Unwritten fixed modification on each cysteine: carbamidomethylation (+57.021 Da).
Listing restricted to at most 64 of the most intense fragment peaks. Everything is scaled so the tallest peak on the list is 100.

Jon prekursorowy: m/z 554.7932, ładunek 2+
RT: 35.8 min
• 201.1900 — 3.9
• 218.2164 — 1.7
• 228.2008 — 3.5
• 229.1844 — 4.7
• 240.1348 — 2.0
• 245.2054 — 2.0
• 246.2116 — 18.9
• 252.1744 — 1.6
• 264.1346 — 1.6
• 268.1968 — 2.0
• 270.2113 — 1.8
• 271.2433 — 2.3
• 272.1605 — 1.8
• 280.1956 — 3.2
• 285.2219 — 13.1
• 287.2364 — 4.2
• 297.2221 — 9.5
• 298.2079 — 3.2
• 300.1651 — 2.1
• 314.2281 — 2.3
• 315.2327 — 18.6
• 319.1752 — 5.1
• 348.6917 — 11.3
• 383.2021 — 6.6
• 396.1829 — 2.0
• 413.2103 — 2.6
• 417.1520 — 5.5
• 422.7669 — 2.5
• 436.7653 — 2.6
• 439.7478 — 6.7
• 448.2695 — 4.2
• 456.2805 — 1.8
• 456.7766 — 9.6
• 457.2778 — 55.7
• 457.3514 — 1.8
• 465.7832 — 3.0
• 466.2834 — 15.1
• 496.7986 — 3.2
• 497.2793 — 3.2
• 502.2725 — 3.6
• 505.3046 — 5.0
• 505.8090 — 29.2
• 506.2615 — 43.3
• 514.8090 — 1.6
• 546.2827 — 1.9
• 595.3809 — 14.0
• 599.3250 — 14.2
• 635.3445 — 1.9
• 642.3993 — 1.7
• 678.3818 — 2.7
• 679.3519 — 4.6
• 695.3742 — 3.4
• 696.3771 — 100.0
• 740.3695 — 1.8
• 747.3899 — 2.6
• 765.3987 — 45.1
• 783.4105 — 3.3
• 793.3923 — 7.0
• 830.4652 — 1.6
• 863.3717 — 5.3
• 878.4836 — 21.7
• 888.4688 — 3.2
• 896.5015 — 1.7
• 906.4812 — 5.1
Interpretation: K[+4.0251]IS[+79.9663]PPSYAR[+6.0201] (0.99)
Formula: C40[13C]6H72[2H]4N13O16P | Calculated monoisotopic mass: 1107.5723 Da | Mass error: -0.4 ppm | Explained intensity: 54% | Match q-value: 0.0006 | Protein match: CLK4-associating serine/arginine rich protein (CLASRP, Q8N2M8) | Organism: Homo sapiens | Order not fixed by the main ion series: K1-I2, S6-Y7, A8-R9
Annotated peaks: y2 (252.1744); y4 (502.2725); y5 (599.3250); y5^2+ (300.1651); y6 (696.3771); y6^2+ (348.6917); y7 (863.3717); b2 (246.2116); b3 (413.2103); y6-17 (679.3519); y7-98 (765.3987); y7-98^2+ (383.2021); y8-98 (878.4836); y8-98^2+ (439.7478); b2-18 (228.2008); b2-17 (229.1844); b3-98 (315.2327); b3-17 (396.1829); b8-98 (830.4652); a2 (218.2164); p-98^2+ (505.8090); p-17^2+ (546.2827)

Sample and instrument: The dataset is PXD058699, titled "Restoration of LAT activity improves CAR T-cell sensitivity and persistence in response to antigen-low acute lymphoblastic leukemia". Material from Homo sapiens was analysed. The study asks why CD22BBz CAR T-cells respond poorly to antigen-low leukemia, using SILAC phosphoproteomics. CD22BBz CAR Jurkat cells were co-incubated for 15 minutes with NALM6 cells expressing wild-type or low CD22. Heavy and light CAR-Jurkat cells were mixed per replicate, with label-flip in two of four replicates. Recorded for this sample: strain: Jurkat (CD22BBz CAR clone) co-incubated with NALM6; material: cells; time: 15 min co-incubation; extract: phosphopeptides (TiO2 and Fe-NTA enrichment); fraction: high pH fraction 5. Proteins were digested with trypsin. Recorded with HCD fragmentation (instrument: Q Exactive HF-X).